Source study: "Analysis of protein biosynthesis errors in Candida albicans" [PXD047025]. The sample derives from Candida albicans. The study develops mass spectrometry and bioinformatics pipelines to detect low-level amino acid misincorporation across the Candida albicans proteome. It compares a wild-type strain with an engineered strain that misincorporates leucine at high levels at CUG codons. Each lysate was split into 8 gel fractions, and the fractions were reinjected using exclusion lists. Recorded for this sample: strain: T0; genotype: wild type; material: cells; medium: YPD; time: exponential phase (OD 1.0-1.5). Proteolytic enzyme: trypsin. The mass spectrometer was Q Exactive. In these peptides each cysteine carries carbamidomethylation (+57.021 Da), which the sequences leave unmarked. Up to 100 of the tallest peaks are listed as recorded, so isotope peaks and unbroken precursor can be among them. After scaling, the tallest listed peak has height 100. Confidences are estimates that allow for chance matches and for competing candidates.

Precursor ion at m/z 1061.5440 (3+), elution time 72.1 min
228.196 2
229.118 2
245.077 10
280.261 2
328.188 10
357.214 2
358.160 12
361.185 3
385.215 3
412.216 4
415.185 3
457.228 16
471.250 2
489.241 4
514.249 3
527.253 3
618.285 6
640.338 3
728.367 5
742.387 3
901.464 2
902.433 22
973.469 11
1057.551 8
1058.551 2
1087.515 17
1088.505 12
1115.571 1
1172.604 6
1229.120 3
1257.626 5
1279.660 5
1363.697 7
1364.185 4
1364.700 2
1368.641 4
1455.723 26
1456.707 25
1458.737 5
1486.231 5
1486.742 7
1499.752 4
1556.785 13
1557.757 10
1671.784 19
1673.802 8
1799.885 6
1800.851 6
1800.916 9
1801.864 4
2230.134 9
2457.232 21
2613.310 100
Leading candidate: VLDEIGVDLNTTLKDTPTGINAGNIEQADR (confidence 99%)
Mods: none
Formula: C134H224N38O51
Calculated mass: 3181.6103 Da
Precursor error: -0.0 ppm
Matched intensity: 67%
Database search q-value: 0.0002
Protein's organism: Candida albicans
Measured neutral mass: 3181.610 Da
Residues the ladder does not order: V1-D3, G6-V7, D8-L13, P17-T18, G19-I20, G23-I25, A28-R30
Assignments: 229.118 int(LD); 245.077 int(DE); 328.188 b3; 357.214 int(LKD); 358.160 int(LDE); 361.185 y3; 415.185 int(DEIG); 457.228 b4; 489.241 y4; 618.285 y5; 728.367 y14++; 902.433 y8; 973.469 y9; 1087.515 y10; 1229.120 y23++; 1257.626 y12; 1363.697 y26++; 1455.723 y14; 1556.785 y15; 1671.784 y16; 1799.885 y17; 2457.232 y23; 2613.310 y25